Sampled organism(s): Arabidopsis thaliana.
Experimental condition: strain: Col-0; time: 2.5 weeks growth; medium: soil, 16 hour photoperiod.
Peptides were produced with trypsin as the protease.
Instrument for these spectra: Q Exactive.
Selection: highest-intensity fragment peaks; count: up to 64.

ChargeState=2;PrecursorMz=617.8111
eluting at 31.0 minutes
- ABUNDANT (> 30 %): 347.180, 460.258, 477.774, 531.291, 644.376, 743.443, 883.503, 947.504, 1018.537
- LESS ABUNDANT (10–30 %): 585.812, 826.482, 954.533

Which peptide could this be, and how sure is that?
TDAGM[Oxidation]VLAIGDR [99%]

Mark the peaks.
m/z 460.258: y4
m/z 531.291: y5
m/z 644.376: y6
m/z 743.443: y7
m/z 947.504: y9
m/z 1018.537: y10
m/z 826.482: y8-CH4SO
m/z 883.503: y9-CH4SO
m/z 585.812: p-CH4SO²⁺